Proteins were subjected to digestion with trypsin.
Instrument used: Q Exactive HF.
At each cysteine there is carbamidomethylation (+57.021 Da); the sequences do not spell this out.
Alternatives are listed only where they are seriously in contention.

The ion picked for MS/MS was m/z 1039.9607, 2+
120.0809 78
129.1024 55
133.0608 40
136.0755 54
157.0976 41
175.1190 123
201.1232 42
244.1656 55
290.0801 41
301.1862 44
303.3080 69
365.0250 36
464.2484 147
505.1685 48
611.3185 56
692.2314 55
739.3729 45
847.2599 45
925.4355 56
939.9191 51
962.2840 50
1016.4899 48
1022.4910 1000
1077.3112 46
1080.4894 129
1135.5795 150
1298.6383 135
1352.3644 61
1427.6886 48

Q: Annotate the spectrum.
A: 120.0809 [imm F]; 129.1024 [y1-H2O]; 136.0755 [imm Y]; 244.1656 [y2]; 290.0801 [int(CE)]; 301.1862 [y3]; 464.2484 [y4]; 505.1685 [b5]; 611.3185 [y5]; 739.3729 [y7]; 925.4355 [y9]; 1022.4910 [y10]; 1135.5795 [y11]; 1298.6383 [y12]; 1427.6886 [y13]

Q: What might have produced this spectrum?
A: ASGCEFEYLPGEGAFYGPK, probability 99%

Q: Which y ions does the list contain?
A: y2, y3, y4, y5, y7, y9, y10, y11, y12 and y13.

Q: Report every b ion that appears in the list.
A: b5.

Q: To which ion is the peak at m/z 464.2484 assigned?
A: That's y4 at m/z 464.2484, in other words the last 4 residues (YGPK), charge 1+.